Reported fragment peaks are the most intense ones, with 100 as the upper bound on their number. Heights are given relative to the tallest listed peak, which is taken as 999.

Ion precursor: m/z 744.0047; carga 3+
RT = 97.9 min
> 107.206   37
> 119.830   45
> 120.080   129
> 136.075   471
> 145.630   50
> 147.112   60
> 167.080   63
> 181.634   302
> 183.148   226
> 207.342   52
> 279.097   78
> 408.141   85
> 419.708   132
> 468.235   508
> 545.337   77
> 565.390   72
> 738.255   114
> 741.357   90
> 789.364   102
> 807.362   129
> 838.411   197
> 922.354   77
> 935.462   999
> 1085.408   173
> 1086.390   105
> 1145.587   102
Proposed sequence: YDESAGDPSYPIPPGFQFDK
Certainty: 0.90
Explained intensity: 72% | Bond coverage: 9 of 19 | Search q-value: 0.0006 | Protein's organism: Arabidopsis thaliana | Precursor neutral mass: 2228.992 Da
Fragment matches: 120.080: imm F | 136.075: imm Y | 147.112: y1 | 279.097: b2 | 408.141: b3 | 419.708: y7²⁺ | 468.235: y8²⁺ | 738.255: b7 | 741.357: y6 | 838.411: y7 | 922.354: b9 | 935.462: y8 | 1085.408: b10 | 1145.587: y10

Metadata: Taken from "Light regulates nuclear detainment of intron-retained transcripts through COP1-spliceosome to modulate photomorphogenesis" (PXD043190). Sample species: Arabidopsis thaliana. Sample details: genotype: DCS2 overexpression (YFP tag); treatment: immunoprecipitation bait DCS2 (YFP tag). For digestion, trypsin was used. The mass spectrometer used was Orbitrap Fusion, with HCD as the fragmentation method.